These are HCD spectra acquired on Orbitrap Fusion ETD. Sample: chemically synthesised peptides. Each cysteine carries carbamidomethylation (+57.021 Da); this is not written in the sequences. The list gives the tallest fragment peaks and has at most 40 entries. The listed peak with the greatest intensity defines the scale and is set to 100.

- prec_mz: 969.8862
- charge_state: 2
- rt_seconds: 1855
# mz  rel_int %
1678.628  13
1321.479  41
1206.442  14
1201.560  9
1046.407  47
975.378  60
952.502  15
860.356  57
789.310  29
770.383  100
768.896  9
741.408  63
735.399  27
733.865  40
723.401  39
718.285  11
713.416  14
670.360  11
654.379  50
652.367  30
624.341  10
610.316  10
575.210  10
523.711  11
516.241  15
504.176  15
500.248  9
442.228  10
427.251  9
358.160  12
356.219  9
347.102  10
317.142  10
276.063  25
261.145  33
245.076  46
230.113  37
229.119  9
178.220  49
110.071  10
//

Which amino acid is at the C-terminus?
The residue is glutamate (E).

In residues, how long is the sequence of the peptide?
Its length is 17 residues.

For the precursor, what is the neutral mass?
1937.758 Da [(m/z − 1.00728) × 2].

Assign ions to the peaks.
y2 +IE = 261.145, b6 = 718.285, b7 +A = 789.310, b8 +A = 860.356, b9 +D = 975.378, b10 +A = 1046.407, b10++ = 523.711, b11 +C = 1206.442, b12 +D = 1321.479, b15 +IDE = 1678.628, internal DAC = 347.102, internal IDE = 358.160, internal CDID = 504.176, immonium H = 110.071

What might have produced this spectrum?
HSYSQDAADACDIDEIE 0.99